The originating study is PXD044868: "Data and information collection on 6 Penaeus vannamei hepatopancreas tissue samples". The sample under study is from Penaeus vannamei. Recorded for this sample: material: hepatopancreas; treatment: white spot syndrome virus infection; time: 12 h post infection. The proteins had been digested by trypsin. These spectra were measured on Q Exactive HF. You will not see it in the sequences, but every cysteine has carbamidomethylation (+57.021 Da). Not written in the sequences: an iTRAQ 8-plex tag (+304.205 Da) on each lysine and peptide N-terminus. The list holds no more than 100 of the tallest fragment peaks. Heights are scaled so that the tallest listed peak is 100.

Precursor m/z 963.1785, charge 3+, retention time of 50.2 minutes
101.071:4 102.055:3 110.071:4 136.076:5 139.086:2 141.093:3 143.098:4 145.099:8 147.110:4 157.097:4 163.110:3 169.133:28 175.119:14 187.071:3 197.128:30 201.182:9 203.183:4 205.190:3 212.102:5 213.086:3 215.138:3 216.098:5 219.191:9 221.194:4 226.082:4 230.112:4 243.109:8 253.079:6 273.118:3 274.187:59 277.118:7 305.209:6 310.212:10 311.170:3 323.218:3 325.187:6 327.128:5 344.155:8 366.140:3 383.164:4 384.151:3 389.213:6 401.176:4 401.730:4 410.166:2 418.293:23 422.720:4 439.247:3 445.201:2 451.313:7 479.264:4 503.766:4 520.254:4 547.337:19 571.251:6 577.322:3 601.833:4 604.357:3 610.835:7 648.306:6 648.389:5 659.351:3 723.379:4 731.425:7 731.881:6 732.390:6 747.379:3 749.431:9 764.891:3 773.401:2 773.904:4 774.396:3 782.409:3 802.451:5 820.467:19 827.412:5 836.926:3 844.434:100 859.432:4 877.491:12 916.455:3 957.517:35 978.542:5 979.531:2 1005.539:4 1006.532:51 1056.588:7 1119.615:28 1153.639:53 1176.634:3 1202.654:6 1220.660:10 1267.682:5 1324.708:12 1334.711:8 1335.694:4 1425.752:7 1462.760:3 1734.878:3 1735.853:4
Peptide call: LETTAGEITNQTGNPVLPVQMDVR
P(correct): 99%
Mods: only the fixed ones; Theoretical neutral mass: 2886.5064 Da; Intensity explained: 77%; Cleavages seen: 23 of 23
Fragment assignments: y1 175.119; y2 274.187; y3 389.213; y4 520.254; y5 648.306; y6 747.379; y7 844.434; y7(2+) 422.720; y8 957.517; y8(2+) 479.264; y9 1056.588; y10 1153.639; y10(2+) 577.322; y11 1267.682; y12 1324.708; y13 1425.752; b1 418.293; b2 547.337; b3 648.389; b4 749.431; b5 820.467; b6 877.491; b7 1006.532; b8 1119.615; b9 1220.660; b10 1334.711; b11 1462.760; b14 1734.878; y7-NH3 827.412; b4-H2O 731.425; b5-H2O 802.451; b9-H2O 1202.654; a7 978.542; int(PV-CO) 169.133; int(GE) 187.071; int(PV) 197.128; int(NP) 212.102; int(IT) 215.138; int(TN) 216.098; int(QT) 230.112; int(NQ) 243.109; int(TGN) 273.118; int(PVL) 310.212; int(NPV) 311.170; int(PVQ) 325.187; int(TNQ) 344.155; int(NQTG) 401.176; int(TNQT) 445.201; int(PVQMD) 571.251; imm(Q) 101.071; imm(E) 102.055